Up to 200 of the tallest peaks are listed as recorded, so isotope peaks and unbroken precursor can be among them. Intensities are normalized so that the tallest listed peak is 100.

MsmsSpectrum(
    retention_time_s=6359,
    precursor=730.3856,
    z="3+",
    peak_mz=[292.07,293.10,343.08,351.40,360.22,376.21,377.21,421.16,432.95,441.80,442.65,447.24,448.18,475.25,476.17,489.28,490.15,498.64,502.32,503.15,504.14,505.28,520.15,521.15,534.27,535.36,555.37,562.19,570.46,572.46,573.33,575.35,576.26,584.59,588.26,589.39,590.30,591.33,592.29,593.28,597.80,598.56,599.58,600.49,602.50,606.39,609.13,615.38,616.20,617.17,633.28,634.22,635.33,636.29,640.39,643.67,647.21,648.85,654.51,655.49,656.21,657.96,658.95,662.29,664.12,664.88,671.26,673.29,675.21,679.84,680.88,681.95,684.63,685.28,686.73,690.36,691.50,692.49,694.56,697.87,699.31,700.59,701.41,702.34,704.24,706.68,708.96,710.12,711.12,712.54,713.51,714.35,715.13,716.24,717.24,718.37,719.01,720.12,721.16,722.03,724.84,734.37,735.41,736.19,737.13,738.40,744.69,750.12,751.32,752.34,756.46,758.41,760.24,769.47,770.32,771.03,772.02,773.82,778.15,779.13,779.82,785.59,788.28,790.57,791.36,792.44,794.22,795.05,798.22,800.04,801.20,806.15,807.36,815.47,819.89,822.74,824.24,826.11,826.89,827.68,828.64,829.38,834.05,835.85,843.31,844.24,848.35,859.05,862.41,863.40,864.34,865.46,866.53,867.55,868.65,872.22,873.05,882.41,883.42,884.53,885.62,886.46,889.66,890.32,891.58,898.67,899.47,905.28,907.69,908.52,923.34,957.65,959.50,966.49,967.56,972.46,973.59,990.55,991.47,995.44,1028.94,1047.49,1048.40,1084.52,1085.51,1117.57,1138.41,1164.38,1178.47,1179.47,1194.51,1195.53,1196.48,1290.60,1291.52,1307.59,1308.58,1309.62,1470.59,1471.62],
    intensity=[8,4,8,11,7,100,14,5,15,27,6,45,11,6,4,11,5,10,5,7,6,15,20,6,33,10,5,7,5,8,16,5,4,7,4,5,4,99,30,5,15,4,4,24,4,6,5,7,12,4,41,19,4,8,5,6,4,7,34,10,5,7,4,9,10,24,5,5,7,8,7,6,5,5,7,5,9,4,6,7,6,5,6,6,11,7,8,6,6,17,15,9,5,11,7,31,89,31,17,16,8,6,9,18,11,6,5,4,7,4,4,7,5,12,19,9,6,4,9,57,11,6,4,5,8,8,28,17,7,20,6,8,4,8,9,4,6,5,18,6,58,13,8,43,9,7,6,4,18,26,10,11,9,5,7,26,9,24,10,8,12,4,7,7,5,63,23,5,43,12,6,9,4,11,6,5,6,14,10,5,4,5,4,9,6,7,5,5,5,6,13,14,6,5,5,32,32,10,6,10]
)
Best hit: QEYVLTQQGFIYQGSAK[TMT6plex] (confidence 0.99)
PTMs: a TMT 6/10/11-plex tag on K17; Calculated monoisotopic mass: 2188.1367 Da; Error: -0.8 ppm; Share of listed intensity explained: 43%; Backbone bonds with an ion: 15 of 16; From protein: Protein-glutamine gamma-glutamyltransferase 2 (TGM2, P21980); Residues: 157-173; Order not fixed by the main ion series: Q1-E2
Peak labels:
ion	m/z
y1	376.21
y1 iso1	377.21
b3	421.16
y6^2+	441.80
y2	447.24
y2 iso1	448.18
b4	520.15
b4 iso1	521.15
y3	534.27
y3 iso1	535.36
y4-H2O	573.33
y4	591.33
y4 iso1	592.29
b10^2+	597.80
y9^2+	600.49
b5-NH3	616.20
b5-NH3 iso1	617.17
b5	633.28
b5 iso1	634.22
b11^2+	654.51
b6	734.37
y12^2+	779.13
b13^2+	800.04
b14^2+	828.64
y13^2+	835.85
b7	862.41
y6	882.41
y6 iso1	883.42
b16-H2O^2+	898.67
b16^2+	907.69
y15^2+	966.49
b8	990.55
b8 iso1	991.47
y7	995.44
b9	1047.49
b9 iso1	1048.40
b10	1194.51
b11	1307.59
b11 iso1	1308.58
b12	1470.59

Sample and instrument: The sample is from Homo sapiens. For digestion, trypsin was used. Instrument = Orbitrap Fusion; fragmentation = CID. Expect fragment mass errors of up to 0.5 m/z.